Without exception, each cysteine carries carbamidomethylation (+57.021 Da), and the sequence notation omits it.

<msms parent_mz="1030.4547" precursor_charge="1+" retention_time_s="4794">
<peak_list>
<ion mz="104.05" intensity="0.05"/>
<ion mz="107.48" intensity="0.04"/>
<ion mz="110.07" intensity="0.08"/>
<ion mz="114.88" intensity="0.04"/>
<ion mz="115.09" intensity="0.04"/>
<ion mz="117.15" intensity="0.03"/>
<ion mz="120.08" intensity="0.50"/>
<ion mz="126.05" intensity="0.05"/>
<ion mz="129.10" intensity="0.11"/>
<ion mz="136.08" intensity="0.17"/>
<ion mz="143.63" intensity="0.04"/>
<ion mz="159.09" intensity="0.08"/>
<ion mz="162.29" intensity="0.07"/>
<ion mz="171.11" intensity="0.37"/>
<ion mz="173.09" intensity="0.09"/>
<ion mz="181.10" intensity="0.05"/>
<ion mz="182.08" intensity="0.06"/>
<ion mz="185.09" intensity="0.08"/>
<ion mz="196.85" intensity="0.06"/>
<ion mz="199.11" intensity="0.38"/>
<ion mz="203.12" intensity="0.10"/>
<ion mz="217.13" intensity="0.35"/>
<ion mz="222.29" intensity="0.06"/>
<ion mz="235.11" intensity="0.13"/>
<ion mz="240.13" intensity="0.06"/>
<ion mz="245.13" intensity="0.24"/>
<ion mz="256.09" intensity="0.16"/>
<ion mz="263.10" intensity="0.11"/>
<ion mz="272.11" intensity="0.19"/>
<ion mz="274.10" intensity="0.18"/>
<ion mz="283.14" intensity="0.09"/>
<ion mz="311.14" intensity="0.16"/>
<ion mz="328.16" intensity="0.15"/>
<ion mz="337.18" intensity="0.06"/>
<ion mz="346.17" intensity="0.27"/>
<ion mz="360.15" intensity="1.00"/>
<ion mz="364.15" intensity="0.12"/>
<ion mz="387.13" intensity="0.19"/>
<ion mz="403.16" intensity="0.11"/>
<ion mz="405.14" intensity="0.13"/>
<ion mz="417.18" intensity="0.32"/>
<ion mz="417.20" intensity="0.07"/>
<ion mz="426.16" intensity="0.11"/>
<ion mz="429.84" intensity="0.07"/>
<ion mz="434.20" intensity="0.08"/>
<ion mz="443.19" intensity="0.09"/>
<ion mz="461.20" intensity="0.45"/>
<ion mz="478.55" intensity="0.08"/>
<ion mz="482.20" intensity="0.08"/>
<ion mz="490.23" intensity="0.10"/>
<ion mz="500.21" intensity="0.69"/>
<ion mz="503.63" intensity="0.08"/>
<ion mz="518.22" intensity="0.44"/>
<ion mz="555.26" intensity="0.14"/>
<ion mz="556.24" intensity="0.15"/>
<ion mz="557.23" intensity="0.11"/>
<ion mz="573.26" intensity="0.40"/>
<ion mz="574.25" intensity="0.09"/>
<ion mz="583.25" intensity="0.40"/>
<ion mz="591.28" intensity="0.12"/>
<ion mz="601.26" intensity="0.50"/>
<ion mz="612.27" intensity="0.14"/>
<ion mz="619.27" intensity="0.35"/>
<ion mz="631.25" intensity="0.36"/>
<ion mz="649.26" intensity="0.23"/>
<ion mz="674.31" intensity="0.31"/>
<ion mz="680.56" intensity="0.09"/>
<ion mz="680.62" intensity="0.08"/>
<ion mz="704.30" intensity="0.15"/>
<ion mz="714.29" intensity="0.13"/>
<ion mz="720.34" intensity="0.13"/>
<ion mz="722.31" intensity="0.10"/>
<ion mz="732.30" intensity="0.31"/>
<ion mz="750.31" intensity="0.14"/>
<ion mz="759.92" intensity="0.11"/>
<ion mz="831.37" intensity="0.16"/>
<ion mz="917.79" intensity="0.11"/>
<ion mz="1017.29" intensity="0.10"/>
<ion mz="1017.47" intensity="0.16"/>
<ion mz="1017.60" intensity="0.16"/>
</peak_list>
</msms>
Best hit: TPFDGTMVY
Est. probability: 0.99
Formula: C47H67N9O15S
Explained intensity: 52%
Neutral mass: 1029.447 Da
Assigned peaks: 360.15 (int. PFD) | 500.21 (b5-H2O) | 120.08 (imm. F) | 601.26 (b6-H2O) | 461.20 (b4) | 518.22 (b5) | 199.11 (b2) | 171.11 (a2) | 619.27 (b6) | 417.18 (int. PFDG) | 732.30 (b7-H2O) | 346.17 (b3) | 649.26 (int. PFDGTM) | 274.10 (int. DGT) | 136.08 (imm. Y) | 256.09 (int. DGT-H2O) | 831.37 (b8-H2O) | 750.31 (b7) | 405.14 (int. DGTM) | 591.28 (a6) | 490.23 (a5) | 722.31 (a7) | 443.19 (b4-H2O) | 182.08 (y1) | 104.05 (imm. M)

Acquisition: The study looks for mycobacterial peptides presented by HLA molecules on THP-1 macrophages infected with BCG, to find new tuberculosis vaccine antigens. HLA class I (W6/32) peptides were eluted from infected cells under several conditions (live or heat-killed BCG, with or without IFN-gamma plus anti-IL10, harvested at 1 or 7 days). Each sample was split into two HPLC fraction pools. The sample: organism: Homo sapiens infected with Mycobacterium bovis BCG; strain: THP-1; material: macrophage-like cells (PMA-differentiated); treatment: infection with BCG-GFP; extract: HLA class I-bound peptides (W6/32 immunoprecipitation); fraction: pooled even HPLC fractions. Enzyme: none (no digestion step). The instrument was Orbitrap Fusion Lumos.